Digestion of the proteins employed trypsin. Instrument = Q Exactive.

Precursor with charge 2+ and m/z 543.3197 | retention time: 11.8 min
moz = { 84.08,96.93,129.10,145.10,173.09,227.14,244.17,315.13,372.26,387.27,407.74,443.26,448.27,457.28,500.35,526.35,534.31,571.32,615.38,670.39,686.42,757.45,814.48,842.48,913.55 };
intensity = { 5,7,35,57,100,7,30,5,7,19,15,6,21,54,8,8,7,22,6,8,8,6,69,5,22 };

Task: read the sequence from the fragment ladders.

Neutral mass 1084.625 Da (precursor m/z 543.3197, 2+).

For the y series, read from the C-terminus and start from water plus a proton (19.018):
y2 244.17: +225.15 = a gap that could be K + P
y3 372.26: +128.09 = K
y4 500.35: +128.09 = K
y5 615.38: +115.03 = D
y6 686.42: +71.04 = A
y7 757.45: +71.03 = A
y8 814.48: +57.03 = G
y9 913.55: +99.07 = V
Gap from the last y ion to MH+: 172.08 = a gap that could be A + T

The b-ion series, read from the N-terminus, with a start of 1.007 (one proton):
b2 173.09: +172.08 = a gap that could be A + T
b 842.48: +669.39 = unidentified residues
The whole peptide (MH+ - H2O) lies 225.14 above the last b ion, matching a gap that could be K + P

The steps fix [172.08 Da]VGAADKK[225.15 Da], where a mass stands for residues that they leave open.

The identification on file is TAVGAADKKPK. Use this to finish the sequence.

172.08 Da is TA, whose residues add up to 172.085.
225.15 Da is PK, whose residues add up to 225.148.
Peptide mass: 1084.624 Da (calculated).

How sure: 0.99
Annotation: 84.08 -> immonium K-NH3, 129.10 -> y1-H2O, 145.10 -> a2, 173.09 -> b2, 227.14 -> y2-NH3, 244.17 -> y2, 315.13 -> internal GAAD, 372.26 -> y3, 407.74 -> y8++, 448.27 -> y9-H2O++, 457.28 -> y9++, 500.35 -> y4, 534.31 -> precursor-H2O++, 615.38 -> y5, 686.42 -> y6, 757.45 -> y7, 814.48 -> y8, 842.48 -> b9, 913.55 -> y9